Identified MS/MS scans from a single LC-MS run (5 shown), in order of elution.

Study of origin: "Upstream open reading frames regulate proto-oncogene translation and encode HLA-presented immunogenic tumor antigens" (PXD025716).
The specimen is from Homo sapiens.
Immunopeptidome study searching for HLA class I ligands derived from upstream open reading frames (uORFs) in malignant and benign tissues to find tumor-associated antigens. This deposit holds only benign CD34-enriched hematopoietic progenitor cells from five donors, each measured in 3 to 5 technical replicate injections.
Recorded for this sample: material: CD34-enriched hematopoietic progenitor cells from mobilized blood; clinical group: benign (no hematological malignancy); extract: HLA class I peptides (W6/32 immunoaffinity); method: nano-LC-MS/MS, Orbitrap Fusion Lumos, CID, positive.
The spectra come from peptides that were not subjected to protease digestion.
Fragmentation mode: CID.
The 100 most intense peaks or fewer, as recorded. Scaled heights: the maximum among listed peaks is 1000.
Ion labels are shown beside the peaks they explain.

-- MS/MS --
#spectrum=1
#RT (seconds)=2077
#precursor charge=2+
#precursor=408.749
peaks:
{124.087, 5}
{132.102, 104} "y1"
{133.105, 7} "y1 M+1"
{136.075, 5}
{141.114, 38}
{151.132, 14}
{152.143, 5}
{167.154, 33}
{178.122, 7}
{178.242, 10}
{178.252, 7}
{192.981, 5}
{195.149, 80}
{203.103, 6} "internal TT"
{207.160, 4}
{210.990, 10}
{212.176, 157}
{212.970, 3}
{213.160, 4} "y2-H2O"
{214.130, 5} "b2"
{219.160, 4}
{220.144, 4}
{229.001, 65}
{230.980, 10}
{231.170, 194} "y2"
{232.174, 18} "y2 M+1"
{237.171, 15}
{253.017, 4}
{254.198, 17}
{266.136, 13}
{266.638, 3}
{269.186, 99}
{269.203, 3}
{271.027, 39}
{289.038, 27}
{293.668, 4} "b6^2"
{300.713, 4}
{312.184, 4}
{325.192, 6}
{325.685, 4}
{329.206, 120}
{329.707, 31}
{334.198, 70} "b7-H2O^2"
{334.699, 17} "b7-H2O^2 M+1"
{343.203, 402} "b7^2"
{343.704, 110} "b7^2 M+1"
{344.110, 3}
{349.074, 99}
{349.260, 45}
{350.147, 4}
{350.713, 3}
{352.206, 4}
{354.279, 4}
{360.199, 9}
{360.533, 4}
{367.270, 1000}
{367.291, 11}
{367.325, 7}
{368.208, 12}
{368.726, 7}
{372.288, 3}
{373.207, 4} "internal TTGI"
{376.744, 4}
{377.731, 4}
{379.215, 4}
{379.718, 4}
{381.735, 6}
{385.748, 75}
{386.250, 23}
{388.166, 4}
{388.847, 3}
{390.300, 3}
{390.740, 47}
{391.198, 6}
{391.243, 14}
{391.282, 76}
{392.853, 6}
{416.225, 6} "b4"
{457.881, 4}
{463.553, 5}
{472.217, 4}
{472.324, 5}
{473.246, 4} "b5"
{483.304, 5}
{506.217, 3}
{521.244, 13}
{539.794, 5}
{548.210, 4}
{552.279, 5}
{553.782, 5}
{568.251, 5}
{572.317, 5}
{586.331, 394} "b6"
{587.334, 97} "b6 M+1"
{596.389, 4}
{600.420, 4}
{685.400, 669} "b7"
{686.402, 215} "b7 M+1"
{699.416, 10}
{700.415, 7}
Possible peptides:
1. GRTTGIVL 0.90
Elemental formula: C35H65N11O11
Theoretical neutral mass: 815.4865 Da
Bond coverage: 5 of 7
Precursor neutral mass: 815.483 Da

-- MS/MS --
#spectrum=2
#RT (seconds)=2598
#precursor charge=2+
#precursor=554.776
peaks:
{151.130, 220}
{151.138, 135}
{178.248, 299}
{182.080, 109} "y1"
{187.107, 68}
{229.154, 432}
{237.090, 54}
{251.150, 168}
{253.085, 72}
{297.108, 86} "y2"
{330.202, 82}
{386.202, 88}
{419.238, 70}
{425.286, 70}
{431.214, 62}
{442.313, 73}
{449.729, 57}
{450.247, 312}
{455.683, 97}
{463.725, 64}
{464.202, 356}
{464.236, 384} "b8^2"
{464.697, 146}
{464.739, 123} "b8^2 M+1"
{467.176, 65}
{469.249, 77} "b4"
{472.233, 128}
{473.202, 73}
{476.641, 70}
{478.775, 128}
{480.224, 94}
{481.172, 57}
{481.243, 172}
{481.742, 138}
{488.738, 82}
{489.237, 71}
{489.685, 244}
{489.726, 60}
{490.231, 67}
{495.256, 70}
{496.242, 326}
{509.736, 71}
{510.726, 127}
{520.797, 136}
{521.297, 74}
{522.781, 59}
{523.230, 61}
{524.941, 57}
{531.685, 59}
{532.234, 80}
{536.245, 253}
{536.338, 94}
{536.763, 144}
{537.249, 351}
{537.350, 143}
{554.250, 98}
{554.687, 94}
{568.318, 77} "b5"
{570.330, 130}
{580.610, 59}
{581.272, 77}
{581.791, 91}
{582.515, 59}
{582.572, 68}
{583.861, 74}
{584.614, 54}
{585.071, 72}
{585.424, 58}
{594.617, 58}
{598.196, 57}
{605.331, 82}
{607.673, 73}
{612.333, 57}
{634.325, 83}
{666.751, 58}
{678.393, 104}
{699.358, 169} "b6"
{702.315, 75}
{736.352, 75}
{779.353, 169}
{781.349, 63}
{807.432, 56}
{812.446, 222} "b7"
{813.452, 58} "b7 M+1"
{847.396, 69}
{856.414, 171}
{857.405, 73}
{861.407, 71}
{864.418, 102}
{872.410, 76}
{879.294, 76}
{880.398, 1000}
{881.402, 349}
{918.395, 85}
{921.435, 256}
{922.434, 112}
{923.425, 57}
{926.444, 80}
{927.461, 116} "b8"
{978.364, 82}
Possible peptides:
1. TPNRVMLDY 0.90
Elemental formula: C48H77N13O15S
Theoretical neutral mass: 1107.5383 Da
Bond coverage: 5 of 8
Precursor neutral mass: 1107.537 Da

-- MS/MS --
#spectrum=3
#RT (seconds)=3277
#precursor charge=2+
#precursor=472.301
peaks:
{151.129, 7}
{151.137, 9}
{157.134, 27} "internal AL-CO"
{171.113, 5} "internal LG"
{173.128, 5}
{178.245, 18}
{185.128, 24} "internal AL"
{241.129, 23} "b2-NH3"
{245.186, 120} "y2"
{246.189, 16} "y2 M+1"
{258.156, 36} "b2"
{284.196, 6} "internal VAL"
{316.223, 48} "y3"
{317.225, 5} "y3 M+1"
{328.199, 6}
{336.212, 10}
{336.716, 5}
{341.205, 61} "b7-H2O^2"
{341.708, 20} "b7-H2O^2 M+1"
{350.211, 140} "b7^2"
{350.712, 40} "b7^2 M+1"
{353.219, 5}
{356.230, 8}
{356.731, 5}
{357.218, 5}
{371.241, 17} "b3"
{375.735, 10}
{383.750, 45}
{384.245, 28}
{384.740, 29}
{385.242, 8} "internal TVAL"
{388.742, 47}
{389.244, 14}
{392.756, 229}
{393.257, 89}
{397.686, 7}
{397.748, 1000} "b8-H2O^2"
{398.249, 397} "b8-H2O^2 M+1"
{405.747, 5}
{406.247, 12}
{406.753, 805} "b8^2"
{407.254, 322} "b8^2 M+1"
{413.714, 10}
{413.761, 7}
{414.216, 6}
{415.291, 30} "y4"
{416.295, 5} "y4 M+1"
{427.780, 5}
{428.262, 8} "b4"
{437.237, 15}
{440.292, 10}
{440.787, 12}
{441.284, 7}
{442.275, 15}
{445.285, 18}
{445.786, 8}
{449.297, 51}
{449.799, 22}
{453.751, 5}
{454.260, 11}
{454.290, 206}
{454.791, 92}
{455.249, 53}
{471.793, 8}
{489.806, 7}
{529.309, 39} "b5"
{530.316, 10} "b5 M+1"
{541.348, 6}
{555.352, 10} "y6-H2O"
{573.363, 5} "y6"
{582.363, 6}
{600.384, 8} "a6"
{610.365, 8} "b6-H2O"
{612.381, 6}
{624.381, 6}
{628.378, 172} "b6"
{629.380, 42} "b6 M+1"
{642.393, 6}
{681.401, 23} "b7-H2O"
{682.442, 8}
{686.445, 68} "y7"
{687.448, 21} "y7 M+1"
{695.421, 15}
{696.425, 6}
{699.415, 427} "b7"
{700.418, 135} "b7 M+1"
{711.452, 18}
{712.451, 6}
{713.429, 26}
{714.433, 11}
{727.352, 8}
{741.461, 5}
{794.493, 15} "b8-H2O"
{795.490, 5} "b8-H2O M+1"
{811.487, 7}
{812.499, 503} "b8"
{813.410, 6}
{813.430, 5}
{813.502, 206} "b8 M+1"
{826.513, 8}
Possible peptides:
1. TRLGTVALL 0.99
Elemental formula: C42H78N12O12
Theoretical neutral mass: 942.5862 Da
Bond coverage: 7 of 8
From protein: Required for excision 1-B domain-containing protein (REX1BD, Q96EN9)
Precursor neutral mass: 942.587 Da

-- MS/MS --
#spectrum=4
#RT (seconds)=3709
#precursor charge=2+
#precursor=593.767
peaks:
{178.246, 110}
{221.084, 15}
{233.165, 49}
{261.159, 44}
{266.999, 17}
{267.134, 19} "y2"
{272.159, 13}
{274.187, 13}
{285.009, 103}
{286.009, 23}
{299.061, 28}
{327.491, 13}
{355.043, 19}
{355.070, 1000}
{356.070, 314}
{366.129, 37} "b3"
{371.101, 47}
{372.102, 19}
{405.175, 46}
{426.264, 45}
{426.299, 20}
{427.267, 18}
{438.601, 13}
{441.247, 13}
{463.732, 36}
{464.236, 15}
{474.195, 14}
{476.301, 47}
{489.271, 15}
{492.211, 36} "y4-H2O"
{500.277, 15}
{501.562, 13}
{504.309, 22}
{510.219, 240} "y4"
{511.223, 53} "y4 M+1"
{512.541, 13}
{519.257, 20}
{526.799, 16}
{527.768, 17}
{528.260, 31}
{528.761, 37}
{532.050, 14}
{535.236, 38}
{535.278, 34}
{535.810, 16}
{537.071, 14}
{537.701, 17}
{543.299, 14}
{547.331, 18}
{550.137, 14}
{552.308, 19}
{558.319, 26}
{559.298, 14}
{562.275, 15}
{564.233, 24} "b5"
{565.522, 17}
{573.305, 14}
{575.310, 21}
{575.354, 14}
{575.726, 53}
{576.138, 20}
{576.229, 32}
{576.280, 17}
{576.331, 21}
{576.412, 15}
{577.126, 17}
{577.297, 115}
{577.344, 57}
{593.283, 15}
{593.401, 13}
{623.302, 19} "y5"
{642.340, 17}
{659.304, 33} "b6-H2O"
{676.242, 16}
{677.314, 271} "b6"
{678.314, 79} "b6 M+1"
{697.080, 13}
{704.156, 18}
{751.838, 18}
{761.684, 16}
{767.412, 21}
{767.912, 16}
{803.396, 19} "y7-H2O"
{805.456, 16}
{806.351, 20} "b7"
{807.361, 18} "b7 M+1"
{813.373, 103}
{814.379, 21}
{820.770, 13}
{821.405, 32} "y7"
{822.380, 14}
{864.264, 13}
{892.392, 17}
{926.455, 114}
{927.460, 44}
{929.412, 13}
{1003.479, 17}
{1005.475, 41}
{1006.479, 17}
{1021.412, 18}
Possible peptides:
1. SYDPTIENTF 0.99
Elemental formula: C53H75N11O20
Theoretical neutral mass: 1185.5190 Da
Bond coverage: 5 of 9
From protein: GTP-binding protein Rheb (RHEB, Q15382)
Precursor neutral mass: 1185.519 Da

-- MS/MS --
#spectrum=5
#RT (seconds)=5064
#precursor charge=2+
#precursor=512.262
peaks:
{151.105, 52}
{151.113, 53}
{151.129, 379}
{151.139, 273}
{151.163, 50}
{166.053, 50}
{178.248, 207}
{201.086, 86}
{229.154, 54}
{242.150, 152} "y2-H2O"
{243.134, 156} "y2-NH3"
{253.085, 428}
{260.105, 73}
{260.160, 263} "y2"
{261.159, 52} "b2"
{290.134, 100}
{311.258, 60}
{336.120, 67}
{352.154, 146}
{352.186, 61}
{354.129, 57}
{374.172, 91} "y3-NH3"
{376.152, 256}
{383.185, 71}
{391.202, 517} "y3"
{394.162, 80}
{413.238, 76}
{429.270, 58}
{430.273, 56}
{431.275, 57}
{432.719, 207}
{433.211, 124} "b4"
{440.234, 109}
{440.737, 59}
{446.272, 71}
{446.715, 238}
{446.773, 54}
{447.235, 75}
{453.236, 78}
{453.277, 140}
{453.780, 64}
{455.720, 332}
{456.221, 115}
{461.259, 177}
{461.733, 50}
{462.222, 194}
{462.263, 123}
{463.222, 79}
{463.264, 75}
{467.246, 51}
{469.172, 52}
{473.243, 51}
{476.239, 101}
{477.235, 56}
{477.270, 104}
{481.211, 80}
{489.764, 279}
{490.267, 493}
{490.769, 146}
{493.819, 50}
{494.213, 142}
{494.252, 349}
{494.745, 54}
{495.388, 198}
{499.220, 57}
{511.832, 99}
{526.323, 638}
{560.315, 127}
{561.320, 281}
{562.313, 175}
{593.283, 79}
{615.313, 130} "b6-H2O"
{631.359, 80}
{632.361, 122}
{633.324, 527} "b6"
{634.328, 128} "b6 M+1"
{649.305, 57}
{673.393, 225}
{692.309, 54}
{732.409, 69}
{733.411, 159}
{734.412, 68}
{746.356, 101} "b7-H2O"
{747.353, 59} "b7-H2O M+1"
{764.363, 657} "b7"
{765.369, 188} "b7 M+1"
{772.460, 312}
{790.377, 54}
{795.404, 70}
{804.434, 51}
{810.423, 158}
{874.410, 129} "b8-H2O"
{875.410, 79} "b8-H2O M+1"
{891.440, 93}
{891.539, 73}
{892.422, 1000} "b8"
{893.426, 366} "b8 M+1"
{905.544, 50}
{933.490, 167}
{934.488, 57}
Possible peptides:
1. FLGDSIMQL 0.99
Elemental formula: C46H74N10O14S
Theoretical neutral mass: 1022.5107 Da
Bond coverage: 5 of 8
From protein: Ribonuclease 3 (DROSHA, Q9NRR4)
Precursor neutral mass: 1022.509 Da